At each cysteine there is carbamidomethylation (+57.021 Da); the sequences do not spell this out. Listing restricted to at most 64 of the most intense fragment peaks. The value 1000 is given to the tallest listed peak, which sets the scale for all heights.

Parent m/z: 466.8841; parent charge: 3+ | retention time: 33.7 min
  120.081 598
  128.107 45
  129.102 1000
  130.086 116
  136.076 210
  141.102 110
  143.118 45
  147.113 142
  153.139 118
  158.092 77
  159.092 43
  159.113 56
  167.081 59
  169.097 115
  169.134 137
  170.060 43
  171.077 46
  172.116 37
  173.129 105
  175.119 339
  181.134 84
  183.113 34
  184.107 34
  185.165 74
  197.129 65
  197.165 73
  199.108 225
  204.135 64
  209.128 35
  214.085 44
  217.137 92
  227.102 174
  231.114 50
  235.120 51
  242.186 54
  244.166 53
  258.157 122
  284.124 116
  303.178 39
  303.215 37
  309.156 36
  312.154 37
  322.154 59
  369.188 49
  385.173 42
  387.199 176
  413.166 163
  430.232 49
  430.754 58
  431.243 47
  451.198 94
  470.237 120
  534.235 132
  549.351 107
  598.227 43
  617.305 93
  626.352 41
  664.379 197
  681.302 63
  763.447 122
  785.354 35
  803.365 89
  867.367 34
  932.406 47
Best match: KIPEGEFM[+15.9949]EM[+15.9949]R
Est. probability: 98%
Formula: C59H95N15O20S2
Error: -1.0 ppm
Explained intensity: 26%
Measured neutral mass: 1397.630 Da
Peaks accounted for:
120.081: F immonium
158.092: y1-NH3
175.119: y1
242.186: b2
258.157: y2-CH4SO
322.154: y2
387.199: y3-CH4SO
451.198: y3
534.235: y4-CH4SO
598.227: y4
681.302: y5-CH4SO
867.367: y7-CH4SO

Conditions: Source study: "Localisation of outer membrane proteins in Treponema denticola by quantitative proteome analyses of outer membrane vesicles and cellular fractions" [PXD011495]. Sample from Treponema denticola ATCC 35405. The sample: strain: ATCC 35405. Protein cleavage by trypsin. These spectra were measured on Q Exactive.